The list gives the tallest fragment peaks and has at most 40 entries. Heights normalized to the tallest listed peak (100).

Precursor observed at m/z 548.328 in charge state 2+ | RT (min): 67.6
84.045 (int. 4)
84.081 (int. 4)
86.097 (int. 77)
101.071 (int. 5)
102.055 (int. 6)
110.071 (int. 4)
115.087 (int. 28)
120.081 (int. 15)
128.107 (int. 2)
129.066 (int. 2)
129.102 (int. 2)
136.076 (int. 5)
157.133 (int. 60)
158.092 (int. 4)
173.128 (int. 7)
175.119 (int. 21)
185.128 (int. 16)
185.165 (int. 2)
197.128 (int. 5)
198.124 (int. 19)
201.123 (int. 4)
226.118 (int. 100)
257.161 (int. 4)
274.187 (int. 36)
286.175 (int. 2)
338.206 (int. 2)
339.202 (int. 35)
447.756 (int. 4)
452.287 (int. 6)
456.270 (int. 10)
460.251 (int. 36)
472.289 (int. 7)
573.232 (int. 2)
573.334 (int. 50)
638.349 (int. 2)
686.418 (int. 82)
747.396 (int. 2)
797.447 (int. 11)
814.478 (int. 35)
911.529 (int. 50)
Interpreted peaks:
- E-H2O immonium, 84.045
- L/I immonium, 86.097
- Q immonium, 101.071
- E immonium, 102.055
- a2, 157.133
- y1-NH3, 158.092
- y1, 175.119
- b2, 185.128
- int PQ-CO, 198.124
- int PQ, 226.118
- y2-NH3, 257.161
- y2, 274.187
- int LPQ, 339.202
- y8-NH3^2+, 447.756
- int LPQL, 452.287
- y8^2+, 456.270
- y4, 460.251
- y5, 573.334
- int PQLLGE, 638.349
- y6, 686.418
- y7-NH3, 797.447
- y7, 814.478
- y8, 911.529
Peptide matches:
#1 ALPQLLGEVR - firm, 99%
Share of listed intensity explained: 88%; Backbone bonds with an ion: 7 of 9; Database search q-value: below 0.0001; Neutral mass: 1094.641 Da; Stretches of unproven order: A1-L2, G7-E8

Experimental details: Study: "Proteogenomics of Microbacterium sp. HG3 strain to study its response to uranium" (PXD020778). organism=Microbacterium sp. Sample details: strain: HG3. Peptides were produced with trypsin as the protease. The experiment used Q Exactive HF as its mass spectrometer.